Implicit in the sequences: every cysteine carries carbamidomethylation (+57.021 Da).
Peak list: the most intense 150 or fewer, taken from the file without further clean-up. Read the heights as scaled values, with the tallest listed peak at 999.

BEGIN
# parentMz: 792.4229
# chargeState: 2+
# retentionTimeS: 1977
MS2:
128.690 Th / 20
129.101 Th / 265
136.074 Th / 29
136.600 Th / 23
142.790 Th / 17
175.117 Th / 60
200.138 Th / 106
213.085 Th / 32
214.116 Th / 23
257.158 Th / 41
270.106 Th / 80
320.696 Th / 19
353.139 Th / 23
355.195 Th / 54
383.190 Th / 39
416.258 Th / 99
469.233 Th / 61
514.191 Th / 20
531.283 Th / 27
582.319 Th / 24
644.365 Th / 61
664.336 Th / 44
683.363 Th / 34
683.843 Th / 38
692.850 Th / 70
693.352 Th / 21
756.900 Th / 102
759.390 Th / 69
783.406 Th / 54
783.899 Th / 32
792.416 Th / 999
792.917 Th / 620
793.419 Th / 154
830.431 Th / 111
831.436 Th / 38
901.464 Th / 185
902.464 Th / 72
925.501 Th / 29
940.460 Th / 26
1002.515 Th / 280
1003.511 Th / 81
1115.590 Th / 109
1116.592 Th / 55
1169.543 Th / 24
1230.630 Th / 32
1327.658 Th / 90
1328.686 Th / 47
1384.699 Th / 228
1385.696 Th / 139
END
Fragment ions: y1 (175.117), y4 (416.258), y5 (531.283), y6 (644.365), y7 (759.390), y8 (830.431), y9 (901.464), y10 (1002.515), y11 (1115.590), y12 (1230.630), y13 (1327.658), y13^2 (664.336), b2 (257.158), b4 (469.233), b5 (582.319), b6 (683.363), b9 (940.460), precursor-H2O^2 (783.406), precursor^2 (792.416), int(PD) (213.085), precursor^2 M+1 (792.917), precursor^2 M+2 (793.419), y8 M+1 (831.436), y9 M+1 (902.464), y10 M+1 (1003.511), y11 M+1 (1116.592)
Best match: KQPDLTAADLDAAVR
ID confidence: confident
Modifications: none
Calculated monoisotopic mass: 1582.8315 Da
Mass error: -0.1 ppm
Share of listed intensity explained: 70%
Cleavages seen: 11 of 14
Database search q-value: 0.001
Precursor neutral mass: 1582.831 Da
Cleavage: one end was not made by the enzyme
Order taken from the database: K1-Q2, A12-V14

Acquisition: Peptides were produced with trypsin as the protease. The fragmentation method was HCD, and the measurements were made on Orbitrap Exploris 480.